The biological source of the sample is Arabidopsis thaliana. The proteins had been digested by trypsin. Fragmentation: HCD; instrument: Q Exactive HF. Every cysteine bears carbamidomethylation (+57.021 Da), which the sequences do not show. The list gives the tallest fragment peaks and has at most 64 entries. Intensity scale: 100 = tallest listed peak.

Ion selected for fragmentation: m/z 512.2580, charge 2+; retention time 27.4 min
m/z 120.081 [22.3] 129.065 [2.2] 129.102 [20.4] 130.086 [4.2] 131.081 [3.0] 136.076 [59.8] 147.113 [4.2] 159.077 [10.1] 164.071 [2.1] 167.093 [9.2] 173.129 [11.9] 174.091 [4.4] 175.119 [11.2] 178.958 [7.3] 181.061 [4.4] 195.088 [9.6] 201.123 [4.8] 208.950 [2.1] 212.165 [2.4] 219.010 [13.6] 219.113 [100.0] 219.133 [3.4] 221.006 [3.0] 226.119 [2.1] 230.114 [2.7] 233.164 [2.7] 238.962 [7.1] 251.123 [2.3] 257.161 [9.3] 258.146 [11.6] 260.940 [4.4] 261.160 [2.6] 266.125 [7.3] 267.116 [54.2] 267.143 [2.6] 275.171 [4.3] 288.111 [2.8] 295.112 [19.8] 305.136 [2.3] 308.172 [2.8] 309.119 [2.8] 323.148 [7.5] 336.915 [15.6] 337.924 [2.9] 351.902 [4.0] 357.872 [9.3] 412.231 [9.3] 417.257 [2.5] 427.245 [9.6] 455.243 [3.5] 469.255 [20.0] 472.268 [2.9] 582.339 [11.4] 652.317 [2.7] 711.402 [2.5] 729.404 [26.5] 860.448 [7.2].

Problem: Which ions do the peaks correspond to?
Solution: y1 +K (147.113), y2 +Q (275.171), y3 +H (412.231), y4 +G (469.255), y5 +I (582.339), y6 +F (729.404), y7 +M (860.448), b2 +YM (295.112), y1-H2O (129.102), y1-NH3 (130.086), y2-H2O (257.161), y2-NH3 (258.146), a2 (267.116), GH-CO internal (167.093), GH internal (195.088), FI-CO internal (233.164), FI internal (261.160), HQ internal (266.125), IGH internal (308.172), GHQ internal (323.148), FIGH internal (455.243), imm. F (120.081), imm. Y (136.076)

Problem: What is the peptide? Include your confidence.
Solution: YMFIGHQK (prob. 99%)